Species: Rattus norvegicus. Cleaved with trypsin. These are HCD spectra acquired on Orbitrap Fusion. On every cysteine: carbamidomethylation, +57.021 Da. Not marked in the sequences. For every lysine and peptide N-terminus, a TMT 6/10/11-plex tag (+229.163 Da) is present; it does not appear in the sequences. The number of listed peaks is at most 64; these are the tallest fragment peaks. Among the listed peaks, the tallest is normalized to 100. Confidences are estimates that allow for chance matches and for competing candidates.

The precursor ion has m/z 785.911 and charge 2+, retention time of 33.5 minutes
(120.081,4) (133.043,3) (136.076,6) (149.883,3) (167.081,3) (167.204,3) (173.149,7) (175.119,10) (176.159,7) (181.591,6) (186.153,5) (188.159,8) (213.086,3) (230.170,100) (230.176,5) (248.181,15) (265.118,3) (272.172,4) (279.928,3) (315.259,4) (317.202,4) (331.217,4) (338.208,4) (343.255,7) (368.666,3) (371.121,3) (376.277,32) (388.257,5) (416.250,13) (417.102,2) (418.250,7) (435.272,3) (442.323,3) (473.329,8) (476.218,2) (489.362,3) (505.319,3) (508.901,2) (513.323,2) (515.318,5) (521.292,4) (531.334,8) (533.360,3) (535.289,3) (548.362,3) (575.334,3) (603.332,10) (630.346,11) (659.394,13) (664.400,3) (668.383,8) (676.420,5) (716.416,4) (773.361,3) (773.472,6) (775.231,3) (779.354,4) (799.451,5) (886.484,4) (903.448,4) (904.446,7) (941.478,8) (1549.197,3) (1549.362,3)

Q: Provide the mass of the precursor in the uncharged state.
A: The expression (m/z − 1.00728) × 2 evaluates to 1569.807 Da.

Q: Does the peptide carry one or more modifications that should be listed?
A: No modifications to list.

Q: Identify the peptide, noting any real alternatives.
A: WVDGTDYEK (confident, 99%)

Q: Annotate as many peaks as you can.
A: 136.076 (imm. Y); 230.170 (intact tag); 376.277 (y1); 388.257 (a1); 416.250 (b1); 505.319 (y2); 515.318 (b2); 630.346 (b3); 668.383 (y3); 903.448 (b6); 941.478 (y6)

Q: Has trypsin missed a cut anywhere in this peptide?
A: It has none.

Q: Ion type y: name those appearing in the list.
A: y1, y2, y3 and y6.

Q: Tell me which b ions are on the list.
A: b1, b2, b3 and b6.